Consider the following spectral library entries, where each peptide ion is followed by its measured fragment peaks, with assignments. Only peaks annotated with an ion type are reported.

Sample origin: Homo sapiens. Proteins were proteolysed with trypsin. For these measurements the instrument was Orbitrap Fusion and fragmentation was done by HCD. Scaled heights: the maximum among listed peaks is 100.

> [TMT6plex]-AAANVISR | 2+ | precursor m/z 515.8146
mz 112.087 height 7 label immonium R-NH3
mz 157.108 height 3 label y1-H2O
mz 158.093 height 11 label y1-NH3
mz 175.119 height 74 label y1
mz 201.123 height 3 label int(IS)
mz 230.170 height 58 label intact tag
mz 245.124 height 28 label y2-NH3
mz 262.151 height 8 label y2
mz 273.212 height 11 label a1
mz 301.207 height 17 label b1
mz 344.249 height 3 label a2
mz 356.192 height 3 label int(AANV)
mz 358.208 height 7 label y3-NH3
mz 372.244 height 13 label b2
mz 443.281 height 12 label b3
mz 474.302 height 6 label y4
mz 506.809 height 39 label precursor-H2O^2+
mz 529.331 height 3 label a4
mz 557.324 height 76 label b4
mz 571.323 height 3 label y5-NH3
mz 588.346 height 4 label y5
mz 628.399 height 14 label a5
mz 656.394 height 100 label b5
mz 659.383 height 13 label y6
mz 730.421 height 32 label y7
mz 752.455 height 3 label b6-NH3
mz 769.478 height 43 label b6
mz 828.518 height 3 label a7
mz 856.513 height 19 label b7
Est. probability: 0.99